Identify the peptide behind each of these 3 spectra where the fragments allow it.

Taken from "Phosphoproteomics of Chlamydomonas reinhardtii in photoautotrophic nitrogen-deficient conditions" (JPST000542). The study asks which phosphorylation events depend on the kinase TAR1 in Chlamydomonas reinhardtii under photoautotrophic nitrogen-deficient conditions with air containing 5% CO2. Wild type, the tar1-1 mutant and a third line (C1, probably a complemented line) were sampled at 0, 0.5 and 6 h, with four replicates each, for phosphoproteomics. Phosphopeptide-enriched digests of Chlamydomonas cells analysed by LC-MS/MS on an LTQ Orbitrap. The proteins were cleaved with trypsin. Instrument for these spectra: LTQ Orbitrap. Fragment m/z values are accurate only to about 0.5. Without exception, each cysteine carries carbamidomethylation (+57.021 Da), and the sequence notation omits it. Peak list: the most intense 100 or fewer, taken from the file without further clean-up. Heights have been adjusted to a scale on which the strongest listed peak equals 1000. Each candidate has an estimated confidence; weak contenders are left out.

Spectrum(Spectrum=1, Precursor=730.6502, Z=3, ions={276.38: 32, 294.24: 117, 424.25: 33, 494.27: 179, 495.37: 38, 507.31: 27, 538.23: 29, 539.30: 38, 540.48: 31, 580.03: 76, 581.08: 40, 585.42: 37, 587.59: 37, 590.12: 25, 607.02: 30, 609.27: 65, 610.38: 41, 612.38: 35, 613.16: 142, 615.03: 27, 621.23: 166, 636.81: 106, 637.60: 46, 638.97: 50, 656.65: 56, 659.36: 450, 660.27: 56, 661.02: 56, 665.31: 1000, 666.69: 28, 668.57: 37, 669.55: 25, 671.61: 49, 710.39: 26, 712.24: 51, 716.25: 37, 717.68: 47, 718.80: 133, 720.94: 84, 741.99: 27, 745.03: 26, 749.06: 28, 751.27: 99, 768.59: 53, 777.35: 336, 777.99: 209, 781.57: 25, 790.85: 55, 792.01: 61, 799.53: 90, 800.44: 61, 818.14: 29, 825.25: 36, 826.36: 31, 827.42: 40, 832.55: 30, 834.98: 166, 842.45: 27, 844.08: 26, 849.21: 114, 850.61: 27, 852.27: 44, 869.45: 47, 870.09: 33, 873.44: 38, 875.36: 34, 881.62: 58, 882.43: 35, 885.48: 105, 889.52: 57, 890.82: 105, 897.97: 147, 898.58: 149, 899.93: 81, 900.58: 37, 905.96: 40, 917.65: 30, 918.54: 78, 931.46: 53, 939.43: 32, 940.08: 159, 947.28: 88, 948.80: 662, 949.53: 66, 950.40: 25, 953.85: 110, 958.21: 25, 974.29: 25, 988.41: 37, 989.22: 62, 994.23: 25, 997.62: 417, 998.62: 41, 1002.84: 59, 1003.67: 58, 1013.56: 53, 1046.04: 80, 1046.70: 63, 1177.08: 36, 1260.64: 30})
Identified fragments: 294.24 y2+; 494.27 y4+; 609.27 y5+; 885.48 y7+; 777.35 y15++; 834.98 y16++; 947.28 y18++; 997.62 y19++; 1046.04 y20++; 751.27 b8+; 849.21 b17++; 948.80 b19++; 897.97 y18-H3PO4++; 659.36 y19-H2O+++; 424.25 b5-H3PO4+; 539.30 b6-H3PO4+; 899.93 b19-H3PO4++; 940.08 b19-H2O++; 665.31 y19+++ or y20-H3PO4+++; 495.37 y4+ M+1
Peptide candidates:
- VPTGS[+79.9663]DGGAGSPNKFEDAEFK (95%)

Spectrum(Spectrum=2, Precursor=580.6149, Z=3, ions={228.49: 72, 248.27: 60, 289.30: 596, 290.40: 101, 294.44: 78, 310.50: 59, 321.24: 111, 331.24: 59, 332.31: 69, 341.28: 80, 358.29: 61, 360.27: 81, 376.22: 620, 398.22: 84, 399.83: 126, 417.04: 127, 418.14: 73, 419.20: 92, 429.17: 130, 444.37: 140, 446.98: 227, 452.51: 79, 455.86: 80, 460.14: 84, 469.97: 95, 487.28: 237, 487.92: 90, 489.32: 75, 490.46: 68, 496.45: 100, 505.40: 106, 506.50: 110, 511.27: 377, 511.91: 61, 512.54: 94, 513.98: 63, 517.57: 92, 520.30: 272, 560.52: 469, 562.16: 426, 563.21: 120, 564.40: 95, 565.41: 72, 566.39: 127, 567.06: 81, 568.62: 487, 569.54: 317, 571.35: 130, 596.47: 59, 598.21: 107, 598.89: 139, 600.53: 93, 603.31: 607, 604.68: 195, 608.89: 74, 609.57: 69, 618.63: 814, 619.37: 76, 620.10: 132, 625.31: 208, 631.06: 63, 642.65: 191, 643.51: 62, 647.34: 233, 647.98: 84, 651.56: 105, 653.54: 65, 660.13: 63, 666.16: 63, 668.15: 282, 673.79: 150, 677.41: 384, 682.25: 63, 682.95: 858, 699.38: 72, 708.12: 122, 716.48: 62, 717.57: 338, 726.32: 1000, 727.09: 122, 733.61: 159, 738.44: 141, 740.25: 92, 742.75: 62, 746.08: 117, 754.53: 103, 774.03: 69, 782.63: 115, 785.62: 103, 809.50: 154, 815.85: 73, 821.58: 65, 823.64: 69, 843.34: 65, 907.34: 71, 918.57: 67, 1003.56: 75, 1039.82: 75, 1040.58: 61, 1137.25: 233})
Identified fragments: 289.30 y3+; 376.22 y4+; 603.31 y7+; 566.39 y13++; 651.56 y15++; 708.12 y16++; 666.16 b7+; 907.34 b10+; 618.63 b13++; 647.34 b14++; 682.95 b15++; 726.32 b16++; 429.17 y5-H2O+; 487.28 y6-NH3+; 341.28 b4-H3PO4+; 398.22 b5-H3PO4+; 511.27 b6-H3PO4+; 625.31 b8-H3PO4+; 738.44 b9-H3PO4+; 809.50 b10-H3PO4+; 455.86 b11-H3PO4++; 520.30 b12-H3PO4++; 560.52 b12-H2O++; 598.21 b14-H3PO4++; 677.41 b16-H3PO4++; 717.57 b16-H2O++; 746.08 b17-H2O++
Peptide candidates:
- S[+79.9663]ASLGLGGLATEVGASGGR (55%)
- SAS[+79.9663]LGLGGLATEVGASGGR (40%)

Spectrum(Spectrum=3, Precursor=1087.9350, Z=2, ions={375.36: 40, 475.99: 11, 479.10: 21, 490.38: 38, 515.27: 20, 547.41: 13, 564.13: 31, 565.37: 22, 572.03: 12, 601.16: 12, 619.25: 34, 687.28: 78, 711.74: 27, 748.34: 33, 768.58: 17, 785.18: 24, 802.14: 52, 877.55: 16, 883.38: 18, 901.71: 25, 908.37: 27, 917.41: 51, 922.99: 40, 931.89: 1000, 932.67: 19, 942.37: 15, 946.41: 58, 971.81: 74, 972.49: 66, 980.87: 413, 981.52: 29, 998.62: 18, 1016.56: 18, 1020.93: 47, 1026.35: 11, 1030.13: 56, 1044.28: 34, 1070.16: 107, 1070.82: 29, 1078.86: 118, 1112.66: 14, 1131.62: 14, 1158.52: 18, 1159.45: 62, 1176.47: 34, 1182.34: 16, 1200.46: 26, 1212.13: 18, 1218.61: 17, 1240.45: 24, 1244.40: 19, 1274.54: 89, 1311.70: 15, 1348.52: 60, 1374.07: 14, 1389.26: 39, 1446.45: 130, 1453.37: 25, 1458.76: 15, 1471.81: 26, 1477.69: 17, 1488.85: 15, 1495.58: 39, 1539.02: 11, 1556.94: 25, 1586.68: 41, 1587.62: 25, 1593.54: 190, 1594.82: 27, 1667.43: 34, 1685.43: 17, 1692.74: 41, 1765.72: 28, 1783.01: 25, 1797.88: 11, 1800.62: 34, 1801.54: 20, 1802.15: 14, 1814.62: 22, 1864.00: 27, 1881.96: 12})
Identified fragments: 375.36 y3+; 490.38 y4+; 619.25 y5+; 1044.28 y8+; 1159.45 y9+; 1274.54 y10+; 1446.45 y12+; 1593.54 y13+; 1692.74 y14+; 980.87 y17++; 901.71 b9+; 1016.56 b10+; 1800.62 b16+; 946.41 y8-H3PO4+; 1176.47 y10-H3PO4+; 1348.52 y12-H3PO4+; 1495.58 y13-H3PO4+; 1594.82 y14-H3PO4+; 1765.72 y16-H3PO4+; 931.89 y17-H3PO4++; 1200.46 b12-H3PO4+; 1458.76 b14-H3PO4+; 1078.86 parent-H2O++; 1801.54 b16+ M+1
Peptide candidates:
- LTPGNVFGDDDS[+79.9663]EEEDVEK (99%)